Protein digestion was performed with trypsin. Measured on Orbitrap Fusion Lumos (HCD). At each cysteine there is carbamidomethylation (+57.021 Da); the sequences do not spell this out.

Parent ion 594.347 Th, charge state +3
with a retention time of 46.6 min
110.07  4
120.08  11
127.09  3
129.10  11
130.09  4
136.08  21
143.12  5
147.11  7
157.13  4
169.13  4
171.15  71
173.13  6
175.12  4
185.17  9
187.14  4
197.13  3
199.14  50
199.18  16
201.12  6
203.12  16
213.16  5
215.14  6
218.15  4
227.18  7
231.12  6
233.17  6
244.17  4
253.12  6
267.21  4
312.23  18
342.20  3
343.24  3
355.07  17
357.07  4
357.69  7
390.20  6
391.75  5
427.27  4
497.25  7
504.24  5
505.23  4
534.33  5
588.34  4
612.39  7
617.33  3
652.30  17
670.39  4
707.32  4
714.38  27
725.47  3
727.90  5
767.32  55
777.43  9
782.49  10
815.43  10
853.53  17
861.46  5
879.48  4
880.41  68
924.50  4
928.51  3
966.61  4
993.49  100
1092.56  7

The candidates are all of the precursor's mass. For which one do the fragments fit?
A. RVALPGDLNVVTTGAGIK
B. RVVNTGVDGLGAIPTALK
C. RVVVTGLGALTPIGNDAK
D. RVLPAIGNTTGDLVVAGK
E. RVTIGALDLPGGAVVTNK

C. Matched b and y ions by option: 1 for A, 1 for B, 16 for C, 1 for D and 1 for E.

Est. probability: 98%
Fragment assignments:
m/z 129.10: y1-H2O
m/z 130.09: y1-NH3
m/z 147.11: y1
m/z 201.12: y2-NH3
m/z 218.15: y2
m/z 357.69: y7++
m/z 391.75: b8++
m/z 427.27: b9++
m/z 504.24: y5
m/z 534.33: b11++
m/z 588.34: precursor-H2O+++
m/z 612.39: b6
m/z 617.33: y6
m/z 714.38: y7
m/z 725.47: b7
m/z 782.49: b8
m/z 815.43: y8
m/z 853.53: b9
m/z 928.51: y9
m/z 966.61: b10